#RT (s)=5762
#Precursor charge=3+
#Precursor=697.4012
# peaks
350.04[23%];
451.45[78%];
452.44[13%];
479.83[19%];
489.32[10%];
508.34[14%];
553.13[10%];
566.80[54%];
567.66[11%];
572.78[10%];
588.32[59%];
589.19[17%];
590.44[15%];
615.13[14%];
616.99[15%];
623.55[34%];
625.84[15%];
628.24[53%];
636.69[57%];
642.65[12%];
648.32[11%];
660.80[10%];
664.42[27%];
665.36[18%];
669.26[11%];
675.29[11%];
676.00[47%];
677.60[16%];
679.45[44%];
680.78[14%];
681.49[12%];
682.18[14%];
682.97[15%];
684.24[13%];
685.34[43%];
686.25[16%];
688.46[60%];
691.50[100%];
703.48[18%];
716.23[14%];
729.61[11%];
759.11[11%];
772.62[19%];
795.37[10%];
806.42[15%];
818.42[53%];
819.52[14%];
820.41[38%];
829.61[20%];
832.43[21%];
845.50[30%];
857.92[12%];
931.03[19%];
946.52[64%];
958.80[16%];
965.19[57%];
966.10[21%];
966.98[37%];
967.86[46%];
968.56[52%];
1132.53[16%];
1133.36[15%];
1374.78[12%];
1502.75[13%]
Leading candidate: [+304.2071]-ALTLDQWLEQHK[+304.2071], almost certain
Mods: a TMTpro tag on the N-terminus and a TMTpro tag on K12 | Formula: C83[13C]14H154N20[15N]4O26 | Error: +0.0 ppm | Matched intensity: 47% | Bonds covered: 11 of 11 | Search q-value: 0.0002 | Source protein: NmrA-like family domain-containing protein 1 (NMRAL1, Q9HBL8) | Location: 282-293 | Species: Homo sapiens | Observed mass: 2089.182 Da
Fragment ions: 451.45: y1, 588.32: y2, 845.50: y4, 479.83: y5^2, 572.78: y6^2, 636.69: y7^2, 857.92: y11^2, 489.32: b2, 590.44: b3, 703.48: b4, 818.42: b5, 946.52: b6, 1132.53: b7, 566.80: b7^2, 623.55: b8^2, 1374.78: b9, 1502.75: b10, 820.41: b11^2, 685.34: b4-H2O or y8-H2O^2, 691.50: precursor-H2O^3, 452.44: y1+i, 589.19: y2+i, 819.52: b5+i

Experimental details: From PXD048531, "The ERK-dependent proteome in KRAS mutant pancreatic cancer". Material from Homo sapiens was analysed. Conditions of this sample: material: cultured cells; health: pancreatic ductal adenocarcinoma (KRAS mutant); extract: total peptides (global proteome); multiplexed conditions: SCH772984 1 uM vs vehicle (DMSO), 1 h and 24 h; fraction: 16. Protease: trypsin. The instrument in this experiment was Orbitrap Fusion Lumos; ions were fragmented by CID. Fragment m/z values are accurate only to about 0.5.